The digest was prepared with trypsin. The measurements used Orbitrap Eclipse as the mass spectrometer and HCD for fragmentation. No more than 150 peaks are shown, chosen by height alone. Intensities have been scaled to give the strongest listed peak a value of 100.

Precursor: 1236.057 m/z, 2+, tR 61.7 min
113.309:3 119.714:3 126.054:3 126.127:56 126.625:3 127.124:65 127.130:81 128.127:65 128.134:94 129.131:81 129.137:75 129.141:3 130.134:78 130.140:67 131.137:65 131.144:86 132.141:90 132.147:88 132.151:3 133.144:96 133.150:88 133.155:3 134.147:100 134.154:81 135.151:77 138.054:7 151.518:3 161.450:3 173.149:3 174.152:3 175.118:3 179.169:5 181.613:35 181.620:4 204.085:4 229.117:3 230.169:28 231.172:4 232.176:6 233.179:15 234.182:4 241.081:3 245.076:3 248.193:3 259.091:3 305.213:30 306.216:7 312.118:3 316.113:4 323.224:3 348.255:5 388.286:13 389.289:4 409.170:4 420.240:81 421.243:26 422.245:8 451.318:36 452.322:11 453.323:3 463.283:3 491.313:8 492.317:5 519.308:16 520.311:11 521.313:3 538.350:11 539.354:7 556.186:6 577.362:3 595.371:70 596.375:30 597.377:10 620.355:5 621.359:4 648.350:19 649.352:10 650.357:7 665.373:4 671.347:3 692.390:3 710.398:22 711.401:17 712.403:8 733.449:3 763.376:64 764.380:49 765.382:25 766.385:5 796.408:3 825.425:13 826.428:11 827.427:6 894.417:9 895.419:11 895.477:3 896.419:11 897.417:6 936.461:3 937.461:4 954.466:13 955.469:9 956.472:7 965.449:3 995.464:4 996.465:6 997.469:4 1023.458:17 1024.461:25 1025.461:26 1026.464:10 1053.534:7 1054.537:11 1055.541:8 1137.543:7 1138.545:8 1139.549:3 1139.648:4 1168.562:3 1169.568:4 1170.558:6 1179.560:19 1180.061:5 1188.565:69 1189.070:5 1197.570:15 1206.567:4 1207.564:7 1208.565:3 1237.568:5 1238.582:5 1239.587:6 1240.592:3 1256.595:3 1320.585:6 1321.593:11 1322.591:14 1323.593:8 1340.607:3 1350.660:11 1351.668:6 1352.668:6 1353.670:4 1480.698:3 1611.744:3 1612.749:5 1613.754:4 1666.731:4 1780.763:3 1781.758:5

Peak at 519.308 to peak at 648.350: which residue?
Measured gap 129.042 versus residue mass 129.043: a match to glutamate (E).

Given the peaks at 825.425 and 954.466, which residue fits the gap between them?
Delta = 129.041; match: glutamate (E) (residue mass 129.043).

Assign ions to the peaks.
[(451.318, "y1 +K(tmtpro)"), (538.350, "y2 +S"), (595.371, "y3 +G"), (710.398, "y4 +D"), (825.425, "y5 +D"), (954.466, "y6 +E"), (1053.534, "y7 +V"), (1168.562, "y8 +D"), (420.240, "b1 +(tmtpro)-D"), (519.308, "b2 +V"), (648.350, "b3 +E"), (763.376, "b4 +D"), (894.417, "b5 +M"), (1023.458, "b6 +E"), (577.362, "y3-18"), (692.390, "y4-18"), (936.461, "y6-18"), (1350.660, "y10-98"), (1320.585, "b9-98"), (491.313, "a2"), (620.355, "a3"), (995.464, "a6"), (229.117, "int VE"), (245.076, "int ED"), (305.213, "intact tag"), (126.127, "tag reporter"), (127.124, "tag reporter"), (127.130, "tag reporter"), (128.127, "tag reporter"), (128.134, "tag reporter"), (129.131, "tag reporter"), (129.137, "tag reporter"), (129.141, "tag reporter"), (130.134, "tag reporter"), (130.140, "tag reporter"), (131.137, "tag reporter"), (131.144, "tag reporter"), (132.141, "tag reporter"), (132.147, "tag reporter"), (132.151, "tag reporter"), (133.144, "tag reporter"), (133.150, "tag reporter"), (133.155, "tag reporter"), (134.147, "tag reporter"), (134.154, "tag reporter"), (135.151, "tag reporter"), (306.216, "intact tag isotope"), (421.243, "b1 isotope"), (422.245, "b1 2nd isotope"), (452.322, "y1 isotope"), (453.323, "y1 2nd isotope"), (492.317, "a2 isotope"), (539.354, "y2 isotope"), (596.375, "y3 isotope"), (597.377, "y3 2nd isotope"), (621.359, "a3 isotope"), (649.352, "b3 isotope"), (650.357, "b3 2nd isotope"), (711.401, "y4 isotope"), (712.403, "y4 2nd isotope"), (764.380, "b4 isotope"), (765.382, "b4 2nd isotope"), (766.385, "b4 3rd isotope"), (826.428, "y5 isotope"), (827.427, "y5 2nd isotope"), (937.461, "y6-18 isotope"), (955.469, "y6 isotope"), (956.472, "y6 2nd isotope"), (1351.668, "y10-98 isotope"), (1352.668, "y10-98 2nd isotope"), (1353.670, "y10-98 3rd isotope")]

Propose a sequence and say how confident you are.
(tmtpro)-DVEDMELS(ph)DVEDDGSK(tmtpro) 99%